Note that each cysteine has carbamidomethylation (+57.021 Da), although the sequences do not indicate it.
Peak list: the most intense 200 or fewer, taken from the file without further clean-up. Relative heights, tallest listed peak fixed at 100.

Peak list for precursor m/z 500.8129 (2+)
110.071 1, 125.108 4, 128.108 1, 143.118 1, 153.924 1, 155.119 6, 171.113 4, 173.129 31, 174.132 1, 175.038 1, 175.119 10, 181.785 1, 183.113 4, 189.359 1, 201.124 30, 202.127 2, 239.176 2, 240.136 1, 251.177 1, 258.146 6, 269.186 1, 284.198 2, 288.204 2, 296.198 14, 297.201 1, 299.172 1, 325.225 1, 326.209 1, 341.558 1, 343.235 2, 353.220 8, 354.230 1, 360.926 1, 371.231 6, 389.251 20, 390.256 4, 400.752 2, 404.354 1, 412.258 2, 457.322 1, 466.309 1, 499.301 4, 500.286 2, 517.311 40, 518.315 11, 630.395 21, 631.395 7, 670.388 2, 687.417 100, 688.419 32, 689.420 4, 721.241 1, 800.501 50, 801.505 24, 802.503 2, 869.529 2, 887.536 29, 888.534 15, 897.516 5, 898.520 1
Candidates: {"LSLGLQTLR": 0.99}
Modified residues: none | Elemental formula: C44H81N13O13 | Calculated mass: 999.6077 Da | Cleavages seen: 8 of 8 | From protein: Nuclear receptor-interacting protein 3 (NRIP3, Q9NQ35) | Measured neutral mass: 999.611 Da | Residues whose order the peaks leave open: none
Ions assigned:
| m/z | ion |
|---|---|
| 143.118 | internal LG-CO |
| 171.113 | internal LG |
| 173.129 | a2 |
| 174.132 | a2 13C |
| 175.119 | y1 |
| 183.113 | b2-H2O |
| 201.124 | b2 |
| 202.127 | b2 13C |
| 240.136 | internal SLG-H2O |
| 258.146 | internal SLG |
| 284.198 | internal LGL |
| 288.204 | y2 |
| 296.198 | b3-H2O |
| 297.201 | b3-H2O 13C |
| 299.172 | internal GLQ |
| 343.235 | a4 |
| 353.220 | b4-H2O |
| 371.231 | b4 |
| 389.251 | y3 |
| 390.256 | y3 13C |
| 400.752 | y7^2 |
| 412.258 | internal LGLQ |
| 499.301 | y4-H2O |
| 517.311 | y4 |
| 518.315 | y4 13C |
| 630.395 | y5 |
| 631.395 | y5 13C |
| 670.388 | y6-NH3 |
| 687.417 | y6 |
| 688.419 | y6 13C |
| 689.420 | y6 13C2 |
| 800.501 | y7 |
| 801.505 | y7 13C |
| 802.503 | y7 13C2 |
| 869.529 | y8-H2O |
| 887.536 | y8 |
| 888.534 | y8 13C |

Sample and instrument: Derived from Homo sapiens. Fragmented using HCD.